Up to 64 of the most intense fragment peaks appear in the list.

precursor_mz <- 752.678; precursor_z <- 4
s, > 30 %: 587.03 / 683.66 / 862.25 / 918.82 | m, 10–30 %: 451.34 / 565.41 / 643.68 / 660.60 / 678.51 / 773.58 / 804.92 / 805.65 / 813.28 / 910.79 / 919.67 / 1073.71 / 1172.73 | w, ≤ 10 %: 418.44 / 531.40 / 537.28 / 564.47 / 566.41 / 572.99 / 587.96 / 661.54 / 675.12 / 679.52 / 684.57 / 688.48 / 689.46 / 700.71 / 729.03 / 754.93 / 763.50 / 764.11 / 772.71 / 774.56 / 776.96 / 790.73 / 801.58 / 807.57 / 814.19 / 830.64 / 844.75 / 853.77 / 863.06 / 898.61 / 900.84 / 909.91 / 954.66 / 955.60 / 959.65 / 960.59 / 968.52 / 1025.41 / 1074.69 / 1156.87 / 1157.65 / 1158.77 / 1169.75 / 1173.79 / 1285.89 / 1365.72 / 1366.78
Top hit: (itraq8)-LIEIGENVLNGSVPVSQFEINK(itraq8), probability 99%
Modifications: an iTRAQ 8-plex tag on the N-terminus and an iTRAQ 8-plex tag on K22; Share of listed intensity explained: 73%; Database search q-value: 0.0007; Measured neutral mass: 3006.683 Da; Order taken from the database: E3-I4, S12-V13, P14-V15, S16-Q17
Assigned peaks: b1+ at 418.44 | y1+ at 451.34 | b2+ at 531.40 | y2+ at 565.41 | y2+ isotope at 566.41 | b8++ at 587.03 | b9++ at 643.68 | b3+ or y3-H2O+ at 660.60 | y3+ at 678.51 | y3+ isotope at 679.52 | y9++ at 683.66 | b11++ at 729.03 | b12-H2O++ at 763.50 | b4+ at 773.58 | b4+ isotope at 774.56 | y12++ at 804.92 | y4+ at 807.57 | b13-H2O++ at 813.28 | b5+ at 830.64 | y13++ at 862.25 | y14++ at 918.82 | y5+ at 954.66 | y5+ isotope at 955.60 | b6+ at 959.65 | b6+ isotope at 960.59 | b7+ at 1073.71 | b7+ isotope at 1074.69 | y7+ at 1169.75 | b8+ at 1172.73 | b8+ isotope at 1173.79 | b9+ at 1285.89

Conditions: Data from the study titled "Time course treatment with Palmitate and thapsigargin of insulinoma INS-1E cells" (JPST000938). The sample was prepared from Rattus rattus. Recorded for this sample: material: INS-1E insulinoma cells; strain: INS-1E. Protease for the digest: trypsin. Fragment spectra were generated by CID and measured on LTQ Orbitrap Velos. The fragment scans are low resolution (about ±0.5 m/z).